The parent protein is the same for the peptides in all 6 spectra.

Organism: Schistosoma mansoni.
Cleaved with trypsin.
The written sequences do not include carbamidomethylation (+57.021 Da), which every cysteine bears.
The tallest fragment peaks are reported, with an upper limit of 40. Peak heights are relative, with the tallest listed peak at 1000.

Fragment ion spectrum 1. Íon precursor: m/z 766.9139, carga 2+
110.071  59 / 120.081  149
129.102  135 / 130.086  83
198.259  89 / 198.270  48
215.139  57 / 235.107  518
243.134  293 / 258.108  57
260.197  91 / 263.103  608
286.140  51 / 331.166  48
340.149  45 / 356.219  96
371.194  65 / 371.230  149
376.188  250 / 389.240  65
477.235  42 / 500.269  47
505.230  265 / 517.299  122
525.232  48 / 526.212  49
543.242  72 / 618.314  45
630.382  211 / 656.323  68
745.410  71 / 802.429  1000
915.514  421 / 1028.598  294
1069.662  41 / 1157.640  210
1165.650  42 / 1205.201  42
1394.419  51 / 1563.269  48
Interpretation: DFLELIGDIQELK [99%]
Peak identities: 802.429 y7+; 263.103 b2+; 235.107 a2+; 915.514 y8+; 1028.598 y9+; 243.134 internal LE; 505.230 b4+; 376.188 b3+; 630.382 y5+; 1157.640 y10+; 120.081 imm(F); 371.230 y3-H2O+; 129.102 y1-H2O+; 517.299 y4+; 356.219 internal LEL; 260.197 y2+; 130.086 y1-NH3+; 745.410 y6+; 389.240 y3+; 371.194 internal IQE; 258.108 internal QE; 215.139 internal LE-CO; 286.140 internal IGD; 500.269 y4-NH3+; 618.314 b5+; 477.235 a4+

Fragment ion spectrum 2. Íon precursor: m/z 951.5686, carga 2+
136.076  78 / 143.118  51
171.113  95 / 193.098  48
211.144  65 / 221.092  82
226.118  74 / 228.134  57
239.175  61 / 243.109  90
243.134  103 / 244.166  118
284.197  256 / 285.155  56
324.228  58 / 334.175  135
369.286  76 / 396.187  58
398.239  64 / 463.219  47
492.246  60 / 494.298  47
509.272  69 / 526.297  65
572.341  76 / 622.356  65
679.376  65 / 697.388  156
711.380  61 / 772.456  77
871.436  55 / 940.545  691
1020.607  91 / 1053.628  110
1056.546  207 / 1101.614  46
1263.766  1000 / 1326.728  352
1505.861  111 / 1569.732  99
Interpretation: LGLINQPLLPASLSLQPK [90%]
Peak identities: 1263.766 y12+; 940.545 y9+; 284.197 b3+; 244.166 y2+; 1505.861 y14+; 1053.628 y10+; 171.113 b2+; 243.109 internal NQ; 772.456 y7+; 572.341 y5+; 226.118 internal QP; 211.144 internal PL; 622.356 b6-NH3+; 398.239 internal GLIN; 324.228 internal PLL; 228.134 internal IN; 143.118 a2+; 494.298 b5-NH3+

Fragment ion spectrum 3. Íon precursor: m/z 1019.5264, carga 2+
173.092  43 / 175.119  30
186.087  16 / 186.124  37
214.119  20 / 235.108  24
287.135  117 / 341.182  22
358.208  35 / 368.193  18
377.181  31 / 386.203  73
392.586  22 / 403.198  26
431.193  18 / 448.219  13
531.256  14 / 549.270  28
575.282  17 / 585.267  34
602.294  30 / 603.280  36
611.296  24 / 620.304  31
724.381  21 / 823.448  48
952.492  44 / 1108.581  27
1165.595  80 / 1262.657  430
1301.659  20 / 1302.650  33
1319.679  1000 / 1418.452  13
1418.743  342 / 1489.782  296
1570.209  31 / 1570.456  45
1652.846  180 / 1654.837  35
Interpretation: TANVYAVGPGGVEVLCLYR [99%]
Peak identities: 1319.679 y12+; 1262.657 y11+; 1418.743 y13+; 1489.782 y14+; 1652.846 y15+; 287.135 b3+; 1165.595 y10+; 386.203 b4+; 823.448 y6+; 952.492 y7+; 173.092 b2+; 186.124 internal NV-CO; 603.280 b6-NH3+; 358.208 a4+; 1302.650 y12-NH3+; 377.181 internal NVY; 620.304 b6+; 602.294 b6-H2O+; 175.119 y1+; 549.270 b5+; 1108.581 y9+; 235.108 internal YA; 611.296 y4+; 724.381 y5+; 1301.659 y12-H2O+; 214.119 internal NV; 368.193 b4-H2O+; 186.087 internal AN; 531.256 b5-H2O+; 448.219 internal ANVY

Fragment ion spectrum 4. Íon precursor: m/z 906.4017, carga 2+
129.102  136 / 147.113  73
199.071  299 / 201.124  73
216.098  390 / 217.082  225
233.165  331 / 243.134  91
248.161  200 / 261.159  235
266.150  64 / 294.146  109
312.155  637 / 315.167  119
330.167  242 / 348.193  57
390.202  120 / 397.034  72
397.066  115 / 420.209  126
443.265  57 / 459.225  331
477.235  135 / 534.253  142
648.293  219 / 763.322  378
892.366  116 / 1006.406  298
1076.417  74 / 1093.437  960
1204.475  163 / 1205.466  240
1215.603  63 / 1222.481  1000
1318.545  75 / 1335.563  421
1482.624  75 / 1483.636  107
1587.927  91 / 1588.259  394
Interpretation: ESIFLESNEDNNGDTK [99%]
Peak identities: 1222.481 y11+; 1093.437 y10+; 312.155 b3-H2O+; 1335.563 y12+; 763.322 y7+; 233.165 internal IF-CO; 459.225 b4-H2O+; 199.071 b2-H2O+; 1006.406 y9+; 330.167 b3+; 1205.466 y11-NH3+; 261.159 internal IF; 217.082 b2+; 648.293 y6+; 248.161 y2+; 1204.475 y11-H2O+; 534.253 y5+; 129.102 y1-H2O+; 477.235 b4+; 420.209 y4+; 390.202 internal FLE; 892.366 y8+; 1483.636 y13+ 13C; 243.134 internal LE; 1482.624 y13+; 1318.545 y12-NH3+; 1076.417 y10-NH3+; 147.113 y1+; 201.124 internal SI; 348.193 internal SIF

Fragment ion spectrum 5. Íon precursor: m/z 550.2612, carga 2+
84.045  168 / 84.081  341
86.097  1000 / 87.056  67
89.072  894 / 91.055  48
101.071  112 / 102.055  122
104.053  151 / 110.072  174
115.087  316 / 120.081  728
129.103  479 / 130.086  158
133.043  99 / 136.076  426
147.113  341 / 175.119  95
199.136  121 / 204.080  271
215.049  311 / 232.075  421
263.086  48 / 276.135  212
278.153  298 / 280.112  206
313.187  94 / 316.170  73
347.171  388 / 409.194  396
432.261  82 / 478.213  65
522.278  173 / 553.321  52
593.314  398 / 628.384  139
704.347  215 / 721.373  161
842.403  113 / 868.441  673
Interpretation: ACFQAIMMK [99%]
Peak identities: 86.097 imm(L/I); 120.081 imm(F); 868.441 y7+; 129.103 y1-H2O+; 232.075 b2+; 593.314 y5+; 409.194 y3+; 347.171 internal FQA; 84.081 imm(K-NH3); 147.113 y1+; 278.153 y2+; 204.080 a2+; 704.347 y6-NH3+; 276.135 internal FQ; 522.278 y4+; 84.045 imm(Q-NH3); 721.373 y6+; 130.086 y1-NH3+; 104.053 imm(M); 101.071 imm(Q); 133.043 imm(C(cam)); 313.187 internal QAI; 316.170 internal AIM; 263.086 internal MM

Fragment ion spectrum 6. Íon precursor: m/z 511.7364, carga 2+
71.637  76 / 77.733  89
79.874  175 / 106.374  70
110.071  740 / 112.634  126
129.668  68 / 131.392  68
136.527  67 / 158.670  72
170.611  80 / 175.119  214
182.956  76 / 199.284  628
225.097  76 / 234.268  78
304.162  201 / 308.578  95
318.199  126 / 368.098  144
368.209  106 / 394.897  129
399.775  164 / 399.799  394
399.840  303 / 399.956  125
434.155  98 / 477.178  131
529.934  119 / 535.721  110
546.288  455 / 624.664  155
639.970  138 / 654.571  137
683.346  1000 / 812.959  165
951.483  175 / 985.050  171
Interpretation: DSHHLEER [99%]
Peak identities: 683.346 y5+; 110.071 imm(H); 546.288 y4+; 175.119 y1+; 304.162 y2+

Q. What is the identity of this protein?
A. cGMP-dependent protein kinase 1 (cGK1, E7BBH9).

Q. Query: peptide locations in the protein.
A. ESIFLESNEDNNGDTK (71-86), ACFQAIMMK (502-510), TANVYAVGPGGVEVLCLYR (613-631), DFLELIGDIQELK (633-645), LGLINQPLLPASLSLQPK (695-712), DSHHLEER (814-821).

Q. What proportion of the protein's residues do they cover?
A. covered=83; length=1034 residues; coverage=8%